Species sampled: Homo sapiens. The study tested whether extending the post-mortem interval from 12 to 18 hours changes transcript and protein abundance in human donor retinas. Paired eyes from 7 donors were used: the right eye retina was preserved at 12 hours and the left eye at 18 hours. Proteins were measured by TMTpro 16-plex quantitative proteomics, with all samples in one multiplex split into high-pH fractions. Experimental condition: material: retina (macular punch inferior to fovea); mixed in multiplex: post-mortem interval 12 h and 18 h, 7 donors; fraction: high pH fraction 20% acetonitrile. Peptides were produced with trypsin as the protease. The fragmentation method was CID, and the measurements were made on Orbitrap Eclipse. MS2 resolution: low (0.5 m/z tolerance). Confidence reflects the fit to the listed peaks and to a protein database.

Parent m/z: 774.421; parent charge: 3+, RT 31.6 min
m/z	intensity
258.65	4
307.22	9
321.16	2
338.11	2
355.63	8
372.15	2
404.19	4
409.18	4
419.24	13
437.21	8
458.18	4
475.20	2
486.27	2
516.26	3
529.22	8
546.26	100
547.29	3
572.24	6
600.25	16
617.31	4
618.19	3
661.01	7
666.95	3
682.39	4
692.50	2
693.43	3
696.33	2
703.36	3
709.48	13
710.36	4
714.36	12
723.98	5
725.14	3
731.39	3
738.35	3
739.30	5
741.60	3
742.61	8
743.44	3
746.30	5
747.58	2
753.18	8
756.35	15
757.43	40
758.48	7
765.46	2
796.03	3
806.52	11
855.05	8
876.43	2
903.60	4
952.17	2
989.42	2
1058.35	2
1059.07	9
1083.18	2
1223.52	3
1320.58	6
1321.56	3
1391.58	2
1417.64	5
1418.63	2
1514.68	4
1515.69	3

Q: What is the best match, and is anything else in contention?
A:
1. [+304.2071]-GGPPPPPPPPHNSGPPPPPAR | almost certain, 99%

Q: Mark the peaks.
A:
b(4) 2+	307.22
b(2)	419.24
b(3)	516.26
y(6)-NH3	617.31
y(13) 2+	661.01
b(11) 2+	666.95
y(14) 2+	709.48
y(7)-NH3	714.36
b(12) 2+	723.98
y(7)	731.39
y(15) 2+	757.43
b(14) 2+	796.03
y(16) 2+	806.52
y(17) 2+	855.05
y(18) 2+	903.60
y(19) 2+	952.17
y(10)	989.42
y(12)	1223.52
y(13)	1320.58
y(13) isotope	1321.56
y(14)	1417.64
y(14) isotope	1418.63
y(15)	1514.68

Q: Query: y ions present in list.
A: y7, y10, y12, y13, y14, y15, y16, y17, y18 and y19.

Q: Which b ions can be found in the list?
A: b2, b3, b4, b11, b12 and b14.

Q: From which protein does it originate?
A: Actin nucleation-promoting factor WASL (WASL, O00401), residues 285 to 305.